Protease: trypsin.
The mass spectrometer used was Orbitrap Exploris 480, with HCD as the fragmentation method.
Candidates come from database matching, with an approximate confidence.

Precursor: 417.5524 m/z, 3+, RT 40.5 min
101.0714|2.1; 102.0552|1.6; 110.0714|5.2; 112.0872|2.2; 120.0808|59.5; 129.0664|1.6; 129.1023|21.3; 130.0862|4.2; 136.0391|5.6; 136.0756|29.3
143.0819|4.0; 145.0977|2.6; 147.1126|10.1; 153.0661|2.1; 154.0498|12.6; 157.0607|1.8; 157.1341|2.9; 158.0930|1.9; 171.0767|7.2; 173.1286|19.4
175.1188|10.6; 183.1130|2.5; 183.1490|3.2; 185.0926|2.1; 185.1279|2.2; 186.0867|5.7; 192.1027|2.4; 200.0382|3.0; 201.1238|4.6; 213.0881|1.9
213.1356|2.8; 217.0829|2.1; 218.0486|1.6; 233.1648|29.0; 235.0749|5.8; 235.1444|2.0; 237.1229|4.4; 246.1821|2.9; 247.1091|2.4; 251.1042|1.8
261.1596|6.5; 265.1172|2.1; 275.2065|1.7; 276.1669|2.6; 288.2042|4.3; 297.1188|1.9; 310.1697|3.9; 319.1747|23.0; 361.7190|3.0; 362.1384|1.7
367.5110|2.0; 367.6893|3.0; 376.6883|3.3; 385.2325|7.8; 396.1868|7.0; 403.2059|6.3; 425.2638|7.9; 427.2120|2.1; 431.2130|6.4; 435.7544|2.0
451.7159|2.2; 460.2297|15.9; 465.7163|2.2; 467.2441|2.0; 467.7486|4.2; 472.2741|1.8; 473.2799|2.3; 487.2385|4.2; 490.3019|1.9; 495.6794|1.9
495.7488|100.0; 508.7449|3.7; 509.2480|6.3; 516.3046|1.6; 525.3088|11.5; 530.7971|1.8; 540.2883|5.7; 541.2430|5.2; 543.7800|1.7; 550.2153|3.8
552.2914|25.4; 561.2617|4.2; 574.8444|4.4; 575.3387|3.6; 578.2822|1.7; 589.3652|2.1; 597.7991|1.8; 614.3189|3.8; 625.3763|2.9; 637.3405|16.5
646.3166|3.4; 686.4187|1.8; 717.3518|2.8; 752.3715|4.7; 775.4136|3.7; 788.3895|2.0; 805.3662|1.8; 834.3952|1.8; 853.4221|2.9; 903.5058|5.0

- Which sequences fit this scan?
  FLANAGVC[+57.0215]SRR
Match confidence: confident

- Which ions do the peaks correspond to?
  AG-CO internal = 101.0714 | R-NH3 immonium = 112.0872 | F immonium = 120.0808 | AG internal = 129.0664 | LA-CO internal = 157.1341 | y1-NH3 = 158.0930 | y1 = 175.1188 | LA internal = 185.1279 | AN internal = 186.0867 | a2 = 233.1648 | b2 = 261.1596 | y6++ = 367.6893 | y7++ = 403.2059 | y8-NH3++ = 451.7159 | y8++ = 460.2297 | y9-NH3++ = 487.2385 | y9++ = 495.7488 | y10-NH3++ = 543.7800 | y10++ = 552.2914 | y4-NH3 = 561.2617 | y4 = 578.2822 | y6-NH3 = 717.3518 | y7-NH3 = 788.3895
Probable second peptide in the scan: SM[+15.9949]YTDPDHLR, charge 3, m/z 417.52; its peaks: b2 = 235.0749 | y2 = 288.2042 | y3 = 425.2638 | y4 = 540.2883 | y5 = 637.3405 | y6 = 752.3715